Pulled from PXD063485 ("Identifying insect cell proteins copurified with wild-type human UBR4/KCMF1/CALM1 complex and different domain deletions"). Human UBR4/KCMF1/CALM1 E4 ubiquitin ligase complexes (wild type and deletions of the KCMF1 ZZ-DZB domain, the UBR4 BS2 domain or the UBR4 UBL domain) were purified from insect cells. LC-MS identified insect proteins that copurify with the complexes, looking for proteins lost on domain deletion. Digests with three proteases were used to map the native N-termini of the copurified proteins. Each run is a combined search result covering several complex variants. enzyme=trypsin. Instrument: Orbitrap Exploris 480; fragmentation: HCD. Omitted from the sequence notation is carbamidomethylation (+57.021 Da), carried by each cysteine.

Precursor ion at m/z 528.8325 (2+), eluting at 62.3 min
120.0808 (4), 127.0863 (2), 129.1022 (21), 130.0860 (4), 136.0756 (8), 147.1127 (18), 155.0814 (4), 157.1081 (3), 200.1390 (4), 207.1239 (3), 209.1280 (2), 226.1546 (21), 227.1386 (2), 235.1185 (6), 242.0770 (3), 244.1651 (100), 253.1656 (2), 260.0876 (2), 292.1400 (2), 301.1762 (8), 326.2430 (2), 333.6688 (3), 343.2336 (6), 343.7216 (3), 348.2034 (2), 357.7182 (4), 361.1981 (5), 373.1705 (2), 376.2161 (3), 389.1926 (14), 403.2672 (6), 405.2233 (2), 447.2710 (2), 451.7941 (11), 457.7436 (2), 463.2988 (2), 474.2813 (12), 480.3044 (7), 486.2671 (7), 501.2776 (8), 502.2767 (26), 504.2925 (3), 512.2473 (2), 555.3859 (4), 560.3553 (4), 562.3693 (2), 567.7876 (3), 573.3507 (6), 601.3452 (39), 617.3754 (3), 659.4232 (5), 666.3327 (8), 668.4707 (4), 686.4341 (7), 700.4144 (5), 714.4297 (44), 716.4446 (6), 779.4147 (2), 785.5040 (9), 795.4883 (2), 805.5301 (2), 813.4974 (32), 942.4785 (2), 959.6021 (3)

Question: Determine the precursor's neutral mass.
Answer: 1055.650 Da, obtained as 2 × (m/z − 1.00728).

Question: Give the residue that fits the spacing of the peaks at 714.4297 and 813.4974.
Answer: The residue mass of valine (V) is 99.0684, which matches the gap of 99.0677.

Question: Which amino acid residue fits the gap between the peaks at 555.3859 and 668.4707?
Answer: Gap of 113.0848 observed, consistent with residue mass 113.0841 for leucine or isoleucine (L/I).

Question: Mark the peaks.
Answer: 147.11 is y1 +K | 244.17 is y2 +P | 343.23 is y3 +V | 555.39 is y5 +VI | 668.47 is y6 +I | 805.53 is y7 +H | 403.27 is y7^2 | 451.79 is y8^2 +P | 959.60 is y9 +G | 480.30 is y9^2 | 155.08 is b2 +PG | 389.19 is b4 +PH | 502.28 is b5 +I | 601.35 is b6 +V | 301.18 is b6^2 | 714.43 is b7 +I | 357.72 is b7^2 | 813.50 is b8 +V | 129.10 is y1-H2O | 130.09 is y1-NH3 | 226.15 is y2-H2O | 227.14 is y2-NH3 | 795.49 is b8-H2O | 127.09 is a2 | 361.20 is a4 | 474.28 is a5 | 573.35 is a6 | 686.43 is a7 | 785.50 is a8 | 207.12 is int. PH-CO | 235.12 is int. PH | 292.14 is int. GPH | 326.24 is int. IVI | 348.20 is int. PHI | 405.22 is int. GPHI | 447.27 is int. PHIV | 463.30 is int. HIVI | 560.36 is int. PHIVI | 659.42 is int. PHIVIV

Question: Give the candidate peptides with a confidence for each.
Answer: PGPHIVIVPK
Confidence in the match: 99%